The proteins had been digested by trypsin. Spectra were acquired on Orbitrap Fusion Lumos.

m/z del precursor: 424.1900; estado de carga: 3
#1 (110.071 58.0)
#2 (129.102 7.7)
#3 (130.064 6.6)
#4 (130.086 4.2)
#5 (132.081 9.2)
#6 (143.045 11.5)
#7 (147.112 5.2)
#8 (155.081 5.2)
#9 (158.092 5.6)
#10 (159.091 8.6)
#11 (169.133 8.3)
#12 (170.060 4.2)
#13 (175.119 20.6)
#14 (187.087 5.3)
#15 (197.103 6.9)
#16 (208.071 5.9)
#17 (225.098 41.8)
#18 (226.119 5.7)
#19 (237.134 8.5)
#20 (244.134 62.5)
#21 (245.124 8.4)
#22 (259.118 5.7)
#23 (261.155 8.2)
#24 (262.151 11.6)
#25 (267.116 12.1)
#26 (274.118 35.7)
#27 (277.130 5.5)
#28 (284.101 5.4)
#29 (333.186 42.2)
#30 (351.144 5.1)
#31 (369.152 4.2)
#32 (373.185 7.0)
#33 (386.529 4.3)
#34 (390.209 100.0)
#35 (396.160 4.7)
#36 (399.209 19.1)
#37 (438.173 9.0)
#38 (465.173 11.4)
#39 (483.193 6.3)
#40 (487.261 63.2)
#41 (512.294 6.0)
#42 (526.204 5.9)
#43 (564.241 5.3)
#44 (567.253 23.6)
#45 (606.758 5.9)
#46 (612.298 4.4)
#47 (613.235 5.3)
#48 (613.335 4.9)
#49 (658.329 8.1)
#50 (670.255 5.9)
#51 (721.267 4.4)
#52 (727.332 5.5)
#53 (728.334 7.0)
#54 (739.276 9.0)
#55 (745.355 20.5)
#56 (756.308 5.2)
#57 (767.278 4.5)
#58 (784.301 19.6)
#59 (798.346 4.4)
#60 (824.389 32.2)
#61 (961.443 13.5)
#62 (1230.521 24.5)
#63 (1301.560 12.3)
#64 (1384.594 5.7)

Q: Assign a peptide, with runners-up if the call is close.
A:
1. DWSHSGNPGASR (confident)

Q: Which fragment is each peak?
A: 110.071 imm(H) | 155.081 int PG | 158.092 y1-NH3 | 159.091 imm(W) | 175.119 y1 | 197.103 int SH-CO | 225.098 int SH | 226.119 int PGA | 244.134 y5(2+) | 245.124 y2-NH3 | 262.151 y2 | 274.118 a2 | 284.101 b2-H2O | 333.186 y3 | 369.152 int SHSG | 373.185 y8(2+) | 390.209 y4 | 396.160 int HSGN | 487.261 y5 | 526.204 b4 | 613.235 b5 | 658.329 y7 | 670.255 b6 | 728.334 y8-NH3 | 745.355 y8 | 756.308 a7 | 767.278 b7-NH3 | 784.301 b7

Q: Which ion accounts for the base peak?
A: m/z 390.209 is assigned as y4, that is, the last 4 residues (GASR), charge 1+.

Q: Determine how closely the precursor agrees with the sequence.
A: Taking 424.1902 as the calculated m/z, the error equals -0.4 ppm.